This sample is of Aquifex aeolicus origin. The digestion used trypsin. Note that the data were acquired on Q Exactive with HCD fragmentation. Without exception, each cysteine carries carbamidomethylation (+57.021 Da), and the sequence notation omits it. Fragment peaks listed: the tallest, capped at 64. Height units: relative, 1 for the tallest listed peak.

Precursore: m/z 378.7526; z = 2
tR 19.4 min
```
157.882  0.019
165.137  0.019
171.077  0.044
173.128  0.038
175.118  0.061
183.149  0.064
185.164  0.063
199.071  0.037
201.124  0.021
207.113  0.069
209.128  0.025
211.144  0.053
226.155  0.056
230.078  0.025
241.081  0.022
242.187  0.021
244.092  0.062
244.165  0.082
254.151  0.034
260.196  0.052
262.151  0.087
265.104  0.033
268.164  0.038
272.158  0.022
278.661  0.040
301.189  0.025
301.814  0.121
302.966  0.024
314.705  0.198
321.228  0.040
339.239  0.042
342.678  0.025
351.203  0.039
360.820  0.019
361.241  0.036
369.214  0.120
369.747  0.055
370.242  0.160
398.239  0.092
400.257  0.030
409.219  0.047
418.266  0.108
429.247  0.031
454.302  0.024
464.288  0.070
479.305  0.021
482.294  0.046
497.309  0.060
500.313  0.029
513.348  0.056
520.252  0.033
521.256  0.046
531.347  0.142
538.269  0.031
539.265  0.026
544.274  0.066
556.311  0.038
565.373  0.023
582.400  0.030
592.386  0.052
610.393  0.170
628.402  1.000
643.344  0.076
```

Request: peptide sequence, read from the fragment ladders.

A neutral mass of 755.491 Da follows from the precursor at m/z 378.7526 with charge 2+.

y series | from C-terminus | start H2O + H+ (19.018):
y2 260.196: +241.178 = a gap that could be K + L/I
y3 361.241: +101.045 = T
y4 418.266: +57.025 = G
y5 531.347: +113.081 = L/I
y6 628.402: +97.055 = P
Beyond the last y ion, up to the whole peptide (MH+): 128.10 = K

b series, reading in from the N-terminus, initial value a proton (1.007):
b2 226.155: +225.148 = a gap that could be K + P
b3 339.239: +113.084 = L/I
b5 497.309: +158.070 = a gap that could be A + S, or G + T
b6 610.393: +113.084 = L/I
Difference between MH+ less water and the last b ion: 128.09 = K

It matches KPLGTLK, which is 755.491 Da by calculation. The steps do not tell L from I, so the letters chosen there are not shown by the ladders.

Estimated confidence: near certain
Peaks accounted for: 628.40 y6, 314.71 y6²⁺, 610.39 b6, 370.24 prec-NH3²⁺, 531.35 y5, 369.21 int(PLGT), 418.27 y4, 183.15 int(PL-CO), 497.31 b5, 226.16 b2, 369.75 prec-H2O²⁺, 211.14 int(PL), 260.20 y2, 592.39 b6-H2O, 482.29 int(PLGTL), 339.24 b3, 321.23 b3-H2O, 268.16 int(PLG), 361.24 y3, 254.15 int(LGT-H2O), 400.26 y4-H2O, 582.40 a6, 209.13 b2-NH3, 272.16 int(LGT), 201.12 y4-NH3²⁺, 242.19 y2-H2O